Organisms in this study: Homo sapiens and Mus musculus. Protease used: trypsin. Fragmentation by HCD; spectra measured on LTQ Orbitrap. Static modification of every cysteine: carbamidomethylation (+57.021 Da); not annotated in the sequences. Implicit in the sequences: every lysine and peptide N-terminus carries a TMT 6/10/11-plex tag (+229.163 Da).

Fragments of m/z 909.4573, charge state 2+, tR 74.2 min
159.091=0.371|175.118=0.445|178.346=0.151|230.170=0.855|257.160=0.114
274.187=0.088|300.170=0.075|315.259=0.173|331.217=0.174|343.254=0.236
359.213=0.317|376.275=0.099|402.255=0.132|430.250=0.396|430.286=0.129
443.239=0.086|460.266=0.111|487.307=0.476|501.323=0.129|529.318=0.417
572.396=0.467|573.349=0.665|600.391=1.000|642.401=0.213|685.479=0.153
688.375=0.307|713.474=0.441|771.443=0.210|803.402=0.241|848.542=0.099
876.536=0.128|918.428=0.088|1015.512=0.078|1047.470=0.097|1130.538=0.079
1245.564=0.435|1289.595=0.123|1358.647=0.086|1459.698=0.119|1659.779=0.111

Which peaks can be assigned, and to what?
y1 +R: 175.118
y2 +V: 274.187
y3 +W: 460.266
y4 +L: 573.349
y5 +D: 688.375
y6 +D: 803.402
y7 +D: 918.428
y8 +E: 1047.470
y10 +LE: 1289.595
y12 +AV: 1459.698
b1 +E: 359.213
b2 +A: 430.250
b3 +V: 529.318
b4 +L: 642.401
b5 +E: 771.443
b7 +ED: 1015.512
b8 +D: 1130.538
b9 +D: 1245.564
b10 +L: 1358.647
y2-NH3: 257.160
y3-NH3: 443.239
a1: 331.217
a2: 402.255
a3: 501.323
internal-LW: 300.170
imm(W): 159.091
cleaved tag: 230.170

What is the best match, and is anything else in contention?
#1 EAVLEEDDDLWVR (firm)

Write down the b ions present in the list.
b1, b2, b3, b4, b5, b7, b8, b9 and b10.

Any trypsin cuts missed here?
No missed sites.